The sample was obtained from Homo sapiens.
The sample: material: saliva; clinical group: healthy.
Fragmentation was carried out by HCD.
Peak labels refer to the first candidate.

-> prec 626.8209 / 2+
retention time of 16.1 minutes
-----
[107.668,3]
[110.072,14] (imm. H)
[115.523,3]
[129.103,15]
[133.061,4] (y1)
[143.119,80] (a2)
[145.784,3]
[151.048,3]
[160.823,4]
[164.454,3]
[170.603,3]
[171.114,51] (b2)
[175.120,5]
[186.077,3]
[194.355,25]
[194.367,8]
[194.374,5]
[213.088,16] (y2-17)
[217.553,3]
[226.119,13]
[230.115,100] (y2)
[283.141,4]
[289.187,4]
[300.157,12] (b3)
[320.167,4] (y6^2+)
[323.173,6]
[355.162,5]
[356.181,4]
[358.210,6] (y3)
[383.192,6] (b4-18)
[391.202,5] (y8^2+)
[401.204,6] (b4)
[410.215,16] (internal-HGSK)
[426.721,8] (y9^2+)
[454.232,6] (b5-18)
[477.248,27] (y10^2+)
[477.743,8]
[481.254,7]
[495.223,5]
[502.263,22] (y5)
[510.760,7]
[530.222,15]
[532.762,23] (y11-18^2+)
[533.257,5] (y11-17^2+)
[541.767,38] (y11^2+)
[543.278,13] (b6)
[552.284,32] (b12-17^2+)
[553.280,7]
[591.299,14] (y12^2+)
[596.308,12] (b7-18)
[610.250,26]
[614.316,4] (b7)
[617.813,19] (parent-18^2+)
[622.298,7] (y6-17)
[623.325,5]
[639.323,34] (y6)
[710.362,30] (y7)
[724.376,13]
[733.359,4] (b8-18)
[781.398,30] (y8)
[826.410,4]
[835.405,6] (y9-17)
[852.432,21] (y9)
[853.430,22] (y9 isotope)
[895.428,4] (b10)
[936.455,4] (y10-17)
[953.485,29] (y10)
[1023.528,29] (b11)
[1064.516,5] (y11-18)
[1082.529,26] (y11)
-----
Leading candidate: AVETAAAHGSKPN, probability 99%
Elemental formula: C52H85N17O19 | Calculated mass: 1251.6208 Da | Explained intensity: 78% | Protein match: Protein-glutamine gamma-glutamyltransferase K (TGM1, P22735) | Precursor neutral mass: 1251.627 Da